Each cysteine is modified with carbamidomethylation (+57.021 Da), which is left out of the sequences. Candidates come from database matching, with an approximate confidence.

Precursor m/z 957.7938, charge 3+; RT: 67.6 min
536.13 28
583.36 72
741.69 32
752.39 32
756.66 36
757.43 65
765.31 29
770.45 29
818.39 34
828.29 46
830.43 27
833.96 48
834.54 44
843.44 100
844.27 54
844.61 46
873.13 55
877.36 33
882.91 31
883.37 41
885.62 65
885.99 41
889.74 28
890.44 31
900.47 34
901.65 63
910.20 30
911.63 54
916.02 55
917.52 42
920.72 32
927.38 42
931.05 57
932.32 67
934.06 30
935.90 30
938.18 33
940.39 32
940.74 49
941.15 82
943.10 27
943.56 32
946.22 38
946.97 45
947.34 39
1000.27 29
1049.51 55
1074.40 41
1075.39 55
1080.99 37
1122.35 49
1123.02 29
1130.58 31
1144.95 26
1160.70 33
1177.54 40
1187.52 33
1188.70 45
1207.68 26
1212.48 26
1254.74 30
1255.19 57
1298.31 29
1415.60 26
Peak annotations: 583.36 [y5]; 757.43 [y7 +SS]; 828.29 [y8 +A]; 1074.40 [y10 +DM]; 1187.52 [y11 +L]; 1144.95 [b25++]
Candidate: GKGGLASGQGTDASQVQAALDMASSFASMK - 90%
Mods: none
Monoisotopic mass: 2870.3539 Da
Precursor mass error: +2.0 ppm
Bond coverage: 5 of 29

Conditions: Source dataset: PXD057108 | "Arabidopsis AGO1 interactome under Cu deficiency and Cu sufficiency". Derived from Arabidopsis thaliana. Experimental condition: strain: Col-0; material: seedlings; time: 12 days growth; extract: Strep-Tactin affinity purification of TST-AGO1 complexes. Digest: trypsin. MS/MS on Orbitrap Fusion, fragmentation by CID. The fragment scans are low resolution (about ±0.5 m/z).